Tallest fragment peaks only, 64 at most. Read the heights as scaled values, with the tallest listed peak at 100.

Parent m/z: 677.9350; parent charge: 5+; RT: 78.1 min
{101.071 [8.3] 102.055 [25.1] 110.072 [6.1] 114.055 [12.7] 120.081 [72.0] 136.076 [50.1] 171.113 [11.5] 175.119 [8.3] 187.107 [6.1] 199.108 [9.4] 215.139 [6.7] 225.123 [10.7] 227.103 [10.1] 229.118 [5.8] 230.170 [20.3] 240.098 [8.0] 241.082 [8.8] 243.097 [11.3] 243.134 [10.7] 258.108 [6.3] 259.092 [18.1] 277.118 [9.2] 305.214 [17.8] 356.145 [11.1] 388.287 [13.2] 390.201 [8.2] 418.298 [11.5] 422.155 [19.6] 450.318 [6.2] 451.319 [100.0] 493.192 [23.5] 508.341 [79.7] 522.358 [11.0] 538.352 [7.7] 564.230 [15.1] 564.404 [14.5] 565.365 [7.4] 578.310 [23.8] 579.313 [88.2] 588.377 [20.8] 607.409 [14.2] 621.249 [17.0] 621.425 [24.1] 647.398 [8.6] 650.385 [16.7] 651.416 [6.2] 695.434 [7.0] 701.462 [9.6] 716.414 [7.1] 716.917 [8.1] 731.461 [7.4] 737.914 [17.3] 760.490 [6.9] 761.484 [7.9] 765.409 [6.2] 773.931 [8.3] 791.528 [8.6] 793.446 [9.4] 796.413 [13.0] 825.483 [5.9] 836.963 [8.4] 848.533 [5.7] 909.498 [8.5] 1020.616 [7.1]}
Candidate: [Acetyl]-AEEQQNSDQSNGGNVIPTPEEVATFLHK[TMTpro]
Conf.: 0.90
Other candidates: nothing close
PTMs: acetylation on the N-terminus and a TMTpro tag on K28
Chemical formula: C138[13C]7H226N38[15N]2O53
Calculated monoisotopic mass: 3384.6394 Da
Share of listed intensity explained: 32%
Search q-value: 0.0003
Precursor neutral mass: 3384.639 Da
Order not shown by the fragments: E3-I16, P17-T18, P19-V22, A23-T24
Assigned peaks:
101.071	imm(Q)
102.055	imm(E)
110.072	imm(H)
114.055	b1
120.081	imm(F)
243.097	b2
305.214	whole tag
356.145	internal-PEE
451.319	y1
588.377	y2
701.462	y3
737.914	y10^2
836.963	y12^2
848.533	y4
1020.616	y6

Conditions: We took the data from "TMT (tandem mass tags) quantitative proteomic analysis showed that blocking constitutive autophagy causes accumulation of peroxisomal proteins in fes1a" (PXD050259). Sampled organism(s): Arabidopsis thaliana. Experimental condition: material: seedlings; medium: MS solid medium. Peptides were generated by digestion with trypsin. Mass spectrometer: Q Exactive HF. Fragmentation method: HCD.